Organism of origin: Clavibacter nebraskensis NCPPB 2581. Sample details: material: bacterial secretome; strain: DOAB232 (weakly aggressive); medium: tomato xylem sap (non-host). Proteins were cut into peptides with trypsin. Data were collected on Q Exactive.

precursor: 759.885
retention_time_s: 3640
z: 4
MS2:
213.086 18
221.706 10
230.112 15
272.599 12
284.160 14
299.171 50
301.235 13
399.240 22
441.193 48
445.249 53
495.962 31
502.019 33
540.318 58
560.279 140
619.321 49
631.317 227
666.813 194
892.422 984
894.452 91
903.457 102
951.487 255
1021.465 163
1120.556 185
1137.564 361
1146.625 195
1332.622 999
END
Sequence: LLGGGAAPEGAGWVAQVAVPDVEGGFADAQAR
Assignment confidence: fairly high, 90%
Lower-ranked matches: n/a
Calculated monoisotopic mass: 3035.5101 Da
Share of listed intensity explained: 87%
Bonds covered: 11 of 31
Neutral mass: 3035.511 Da
Peak labels: PD internal at 213.09; VAQ internal at 299.17; y4+ at 445.25; b7+ at 540.32; y5+ at 560.28; y6+ at 631.32; y13++ at 666.81; y9+ at 892.42; b11+ at 894.45; b12+ at 951.49; y10+ at 1021.47; y11+ at 1120.56; b13+ at 1137.56; y13+ at 1332.62